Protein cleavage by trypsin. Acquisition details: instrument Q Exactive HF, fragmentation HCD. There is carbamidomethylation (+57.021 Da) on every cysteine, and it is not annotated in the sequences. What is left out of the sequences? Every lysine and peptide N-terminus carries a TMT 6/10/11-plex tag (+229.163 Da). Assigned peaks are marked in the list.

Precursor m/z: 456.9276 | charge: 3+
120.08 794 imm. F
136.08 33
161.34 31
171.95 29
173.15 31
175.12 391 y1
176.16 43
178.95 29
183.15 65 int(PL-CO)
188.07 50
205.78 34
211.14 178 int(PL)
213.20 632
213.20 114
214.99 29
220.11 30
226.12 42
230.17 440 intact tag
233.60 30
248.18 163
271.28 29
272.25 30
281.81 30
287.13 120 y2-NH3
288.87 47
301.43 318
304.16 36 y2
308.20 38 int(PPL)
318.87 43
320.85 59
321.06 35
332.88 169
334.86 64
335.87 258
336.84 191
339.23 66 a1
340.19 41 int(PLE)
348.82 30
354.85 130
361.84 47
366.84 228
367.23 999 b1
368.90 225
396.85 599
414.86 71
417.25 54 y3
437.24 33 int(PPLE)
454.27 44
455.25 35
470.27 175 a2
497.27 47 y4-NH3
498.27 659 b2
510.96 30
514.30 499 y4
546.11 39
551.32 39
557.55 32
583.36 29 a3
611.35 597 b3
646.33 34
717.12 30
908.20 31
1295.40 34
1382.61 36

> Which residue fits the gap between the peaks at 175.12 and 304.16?
The peaks are 129.04 apart, matching glutamate (E) with residue mass 129.04.

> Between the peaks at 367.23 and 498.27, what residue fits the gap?
Observed difference: 131.04. Matching residue: methionine (M). Residue mass: 131.04.

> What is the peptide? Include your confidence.
1. HMLFPPLER - secure

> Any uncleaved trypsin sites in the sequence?
No missed sites.

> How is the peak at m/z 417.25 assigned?
Identity of m/z 417.25: y3 - the last 3 residues (LER), charge 1+.